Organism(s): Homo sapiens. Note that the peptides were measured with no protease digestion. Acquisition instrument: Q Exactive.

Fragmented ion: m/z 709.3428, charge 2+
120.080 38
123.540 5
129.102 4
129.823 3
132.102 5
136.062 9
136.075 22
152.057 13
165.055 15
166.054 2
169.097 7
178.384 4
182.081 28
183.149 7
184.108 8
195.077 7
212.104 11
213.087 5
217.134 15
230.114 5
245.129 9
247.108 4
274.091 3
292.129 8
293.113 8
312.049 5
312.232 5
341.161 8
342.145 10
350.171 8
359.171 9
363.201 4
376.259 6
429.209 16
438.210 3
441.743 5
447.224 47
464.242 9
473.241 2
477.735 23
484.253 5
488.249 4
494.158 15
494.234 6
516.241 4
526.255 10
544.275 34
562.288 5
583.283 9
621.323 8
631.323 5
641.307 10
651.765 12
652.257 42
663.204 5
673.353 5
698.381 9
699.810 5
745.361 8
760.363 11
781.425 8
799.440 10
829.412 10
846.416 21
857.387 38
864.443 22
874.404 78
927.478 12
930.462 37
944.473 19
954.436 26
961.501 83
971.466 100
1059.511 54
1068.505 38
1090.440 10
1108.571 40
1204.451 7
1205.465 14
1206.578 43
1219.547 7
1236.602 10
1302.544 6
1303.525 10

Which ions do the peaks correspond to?
971.466 is b8, 874.404 is b7, 1059.511 is y9, 447.224 is y4, 1206.578 is y10, 120.080 is imm. F, 857.387 is b7-NH3, 1068.505 is b9, 930.462 is y8, 544.275 is y5, 182.081 is y1, 954.436 is b8-NH3, 136.075 is imm. Y, 846.416 is a7, 217.134 is int PF-CO, 760.363 is int PFETRE, 212.104 is b2, 342.145 is b3-NH3, 1236.602 is b11, 829.412 is y7, 245.129 is int PF, 583.283 is b10 2+, 359.171 is b3, 341.161 is b3-H2O, 745.361 is b6, 184.108 is a2, 350.171 is y3, 169.097 is int PA, 195.077 is b2-NH3, 631.323 is int PFETR, 484.253 is int TREP, 363.201 is int PPPA, 516.241 is int ETRE

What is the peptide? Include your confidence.
NPFETREPPPAY
Certainty: confident, 99%
Alternatives: -

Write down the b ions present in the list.
b2, b3, b6, b7, b8, b9, b10 and b11.

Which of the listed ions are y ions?
y1, y3, y4, y5, y7, y8, y9 and y10.

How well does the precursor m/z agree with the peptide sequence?
The calculated m/z comes out at 709.3410, for an error of +2.6 ppm.

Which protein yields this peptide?
Secretory carrier-associated membrane protein 3 (SCAMP3, O14828), residues 42 to 53.